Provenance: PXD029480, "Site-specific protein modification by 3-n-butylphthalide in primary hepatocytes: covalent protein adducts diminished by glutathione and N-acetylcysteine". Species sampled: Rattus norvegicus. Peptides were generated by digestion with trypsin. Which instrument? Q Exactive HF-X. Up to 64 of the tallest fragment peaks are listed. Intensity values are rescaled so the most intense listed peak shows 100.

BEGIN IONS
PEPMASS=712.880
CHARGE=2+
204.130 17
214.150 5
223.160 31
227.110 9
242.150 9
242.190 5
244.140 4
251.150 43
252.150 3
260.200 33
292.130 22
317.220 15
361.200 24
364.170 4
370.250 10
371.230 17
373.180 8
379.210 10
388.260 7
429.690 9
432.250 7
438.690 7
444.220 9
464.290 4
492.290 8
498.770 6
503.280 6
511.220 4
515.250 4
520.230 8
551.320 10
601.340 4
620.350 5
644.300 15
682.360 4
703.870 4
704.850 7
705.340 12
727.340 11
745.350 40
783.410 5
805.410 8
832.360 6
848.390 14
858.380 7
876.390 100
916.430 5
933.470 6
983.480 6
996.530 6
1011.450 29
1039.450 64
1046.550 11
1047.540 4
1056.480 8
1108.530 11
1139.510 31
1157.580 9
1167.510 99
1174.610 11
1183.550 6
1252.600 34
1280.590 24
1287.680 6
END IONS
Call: HLQIQSSQADLGK - 99%
Chemical formula: C60H101N19O21 | Monoisotopic mass: 1423.7419 Da | Share of listed intensity explained: 20% | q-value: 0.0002 | Specificity: one end was not made by the enzyme
Fragment assignments: b2 251.150, b3-H2O 361.200, y3 317.220, y11 1174.610, y10 1046.550, b10 1108.530, b3 379.210, y11-NH3 1157.580, b4 492.290, y8 805.410, y4 432.250, y12 1287.680, y9 933.470, y5 503.280, b5 620.350, y9-NH3 916.430, precursor-H2O^2+ 703.870